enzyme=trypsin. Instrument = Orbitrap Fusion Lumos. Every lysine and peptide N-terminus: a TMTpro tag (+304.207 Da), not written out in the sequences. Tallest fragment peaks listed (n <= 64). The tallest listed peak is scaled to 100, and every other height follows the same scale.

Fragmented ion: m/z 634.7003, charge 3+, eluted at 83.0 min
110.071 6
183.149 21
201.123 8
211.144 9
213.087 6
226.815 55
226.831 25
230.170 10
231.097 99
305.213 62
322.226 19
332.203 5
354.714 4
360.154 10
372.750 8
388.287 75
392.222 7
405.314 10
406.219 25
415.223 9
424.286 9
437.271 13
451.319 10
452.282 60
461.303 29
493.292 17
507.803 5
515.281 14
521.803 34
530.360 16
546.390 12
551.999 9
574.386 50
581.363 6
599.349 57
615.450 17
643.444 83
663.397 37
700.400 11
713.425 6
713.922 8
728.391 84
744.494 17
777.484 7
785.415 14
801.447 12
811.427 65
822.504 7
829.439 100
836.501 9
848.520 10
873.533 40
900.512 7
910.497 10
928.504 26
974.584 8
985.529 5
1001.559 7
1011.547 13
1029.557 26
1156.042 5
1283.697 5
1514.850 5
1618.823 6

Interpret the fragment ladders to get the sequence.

Neutral mass 1901.079 Da (precursor m/z 634.7003, 3+).

y ions: C-terminus first, starting mass water plus a proton (19.018):
y2 231.097: +212.079 = a gap, perhaps D + P
y3 663.397: +432.300 = K(+304.21)
y5 873.533: +210.136 = a gap, perhaps L/I + P
y6 974.584: +101.051 = T
Step from the final y ion to the whole peptide (MH+): 927.50 = an unresolved gap

b ions: N-terminus first, starting mass one proton (1.007):
b1 452.282: +451.275 = F with the terminal +304.21
b2 599.349: +147.067 = F
b3 728.391: +129.042 = E
b4 829.439: +101.048 = T
b5 928.504: +99.065 = V
b6 1029.557: +101.053 = T

What the steps support is FFETVT[gap 210.136]K[gap 212.079]; they leave the rest open.

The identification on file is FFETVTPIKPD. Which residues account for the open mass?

PI accounts for the 210.136 gap (calc. 210.137).
PD accounts for the 212.079 gap (calc. 212.080).
The peptide's calculated mass is 1901.080 Da.

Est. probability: 0.99
Assigned peaks: 183.149 [PI-CO internal], 201.123 [TV internal], 211.144 [PI internal], 213.087 [y2-H2O], 231.097 [y2], 305.213 [cleaved tag], 332.203 [y3^2], 424.286 [a1], 437.271 [y5^2], 452.282 [b1], 530.360 [KP internal], 546.390 [IK internal], 599.349 [b2], 643.444 [PIK internal], 663.397 [y3], 700.400 [a3], 728.391 [b3], 744.494 [TPIK internal], 801.447 [a4], 811.427 [b4-H2O], 829.439 [b4], 836.501 [b9^2], 873.533 [y5], 900.512 [a5], 910.497 [b5-H2O], 928.504 [b5], 974.584 [y6], 1001.559 [a6], 1011.547 [b6-H2O], 1029.557 [b6]